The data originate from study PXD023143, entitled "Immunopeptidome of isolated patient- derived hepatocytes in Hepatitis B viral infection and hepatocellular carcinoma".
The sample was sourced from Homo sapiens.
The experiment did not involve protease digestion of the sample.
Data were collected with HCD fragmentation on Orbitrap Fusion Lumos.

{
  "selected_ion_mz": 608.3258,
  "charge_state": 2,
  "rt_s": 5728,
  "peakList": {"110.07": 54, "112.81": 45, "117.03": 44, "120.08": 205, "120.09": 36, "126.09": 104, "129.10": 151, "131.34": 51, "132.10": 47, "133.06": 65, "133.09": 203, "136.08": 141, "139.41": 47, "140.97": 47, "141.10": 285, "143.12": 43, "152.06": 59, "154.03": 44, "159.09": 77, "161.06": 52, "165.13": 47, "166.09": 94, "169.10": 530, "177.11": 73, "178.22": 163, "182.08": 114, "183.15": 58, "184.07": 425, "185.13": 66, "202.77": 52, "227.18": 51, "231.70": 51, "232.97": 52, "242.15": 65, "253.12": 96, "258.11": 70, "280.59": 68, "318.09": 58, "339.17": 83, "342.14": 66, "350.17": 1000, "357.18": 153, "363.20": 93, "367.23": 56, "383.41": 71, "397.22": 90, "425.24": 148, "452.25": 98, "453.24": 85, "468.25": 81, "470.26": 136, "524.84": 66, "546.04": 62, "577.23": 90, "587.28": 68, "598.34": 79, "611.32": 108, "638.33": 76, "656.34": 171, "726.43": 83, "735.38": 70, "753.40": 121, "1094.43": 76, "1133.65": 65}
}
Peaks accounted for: 182.08 y1, 253.12 y2, 350.17 y3, 258.11 b2, 357.18 b3, 470.26 b4, 656.34 b5, 753.40 b6, 339.17 b3-H2O, 452.25 b4-H2O, 453.24 b4-NH3, 638.33 b5-H2O, 735.38 b6-H2O, 397.22 internal LWP, 136.08 immonium Y, 159.09 immonium W
Assignment: QEVLWPLPAY
Match probability: 99%
Formula: C60H86N12O15
Source protein: Dolichol-phosphate mannosyltransferase subunit 3 (DPM3, Q9P2X0)
Residues: 35-44
Order not shown by the fragments: Q1-E2